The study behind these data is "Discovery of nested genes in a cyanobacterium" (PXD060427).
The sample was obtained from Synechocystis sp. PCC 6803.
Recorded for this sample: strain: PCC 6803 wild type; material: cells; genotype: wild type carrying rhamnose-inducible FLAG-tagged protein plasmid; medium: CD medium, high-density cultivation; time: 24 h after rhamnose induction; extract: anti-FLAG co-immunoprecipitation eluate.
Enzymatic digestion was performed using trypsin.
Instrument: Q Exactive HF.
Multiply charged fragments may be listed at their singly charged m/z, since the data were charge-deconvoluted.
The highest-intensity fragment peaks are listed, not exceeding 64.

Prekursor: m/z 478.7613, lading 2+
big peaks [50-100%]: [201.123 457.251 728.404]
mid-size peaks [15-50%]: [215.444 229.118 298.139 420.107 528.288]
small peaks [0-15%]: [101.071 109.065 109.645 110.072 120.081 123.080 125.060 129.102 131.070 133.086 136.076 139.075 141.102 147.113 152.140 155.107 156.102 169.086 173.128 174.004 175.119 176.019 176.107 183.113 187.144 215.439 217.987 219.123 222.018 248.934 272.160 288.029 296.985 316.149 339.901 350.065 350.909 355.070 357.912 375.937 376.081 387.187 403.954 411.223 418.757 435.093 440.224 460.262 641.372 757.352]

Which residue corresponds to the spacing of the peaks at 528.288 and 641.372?
The observed gap, 113.084, agrees with the residue mass of leucine or isoleucine (L/I), 113.084.

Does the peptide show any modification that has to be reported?
Modifications to report: none.

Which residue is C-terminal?
Arginine, written R.

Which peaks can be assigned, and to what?
- y1 +R, 175.119
- y4 +PQG, 457.251
- y5 +A, 528.288
- y6 +L, 641.372
- y7 +S, 728.404
- b2 +DI, 229.118
- b3 +S, 316.149
- y4-NH3, 440.224
- b3-H2O, 298.139
- b4-H2O, 411.223
- a2, 201.123
- SLA internal, 272.160
- imm(Q), 101.071

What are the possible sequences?
DISLAPQGR [0.99]

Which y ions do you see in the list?
y1, y4, y5, y6 and y7.

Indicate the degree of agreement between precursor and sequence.
The m/z should be 478.7616 in theory, so the error is -0.7 ppm.